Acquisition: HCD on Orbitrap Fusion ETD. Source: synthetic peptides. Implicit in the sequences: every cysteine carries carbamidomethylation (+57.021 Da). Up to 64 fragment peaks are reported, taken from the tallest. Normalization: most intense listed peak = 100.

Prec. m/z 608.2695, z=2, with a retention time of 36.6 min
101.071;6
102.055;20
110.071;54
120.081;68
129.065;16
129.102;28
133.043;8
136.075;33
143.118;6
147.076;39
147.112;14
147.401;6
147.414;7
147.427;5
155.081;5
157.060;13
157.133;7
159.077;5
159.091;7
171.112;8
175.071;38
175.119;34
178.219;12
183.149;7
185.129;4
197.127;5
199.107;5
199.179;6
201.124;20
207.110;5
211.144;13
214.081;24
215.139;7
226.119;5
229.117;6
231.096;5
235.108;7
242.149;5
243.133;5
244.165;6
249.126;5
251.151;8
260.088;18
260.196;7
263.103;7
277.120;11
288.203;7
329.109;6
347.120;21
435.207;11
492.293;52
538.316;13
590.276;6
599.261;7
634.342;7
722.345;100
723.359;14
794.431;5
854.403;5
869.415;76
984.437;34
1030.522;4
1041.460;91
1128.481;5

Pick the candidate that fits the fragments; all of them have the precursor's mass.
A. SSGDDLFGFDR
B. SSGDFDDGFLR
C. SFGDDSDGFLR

B fits best. How many b and y ions match? 8 for A, 11 for B and 5 for C.

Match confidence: almost certain
Marked peaks: 175.119 -> y1; 288.203 -> y2; 492.293 -> y4; 722.345 -> y6; 869.415 -> y7; 435.207 -> y7++; 984.437 -> y8; 1041.460 -> y9; 1128.481 -> y10; 175.071 -> b2; 347.120 -> b4; 157.060 -> b2-H2O; 214.081 -> b3-H2O; 329.109 -> b4-H2O; 147.076 -> a2; 599.261 -> parent-H2O++; 235.108 -> int. DF-CO; 260.088 -> int. SGD; 263.103 -> int. DF; 120.081 -> imm F; 723.359 -> y6 isotope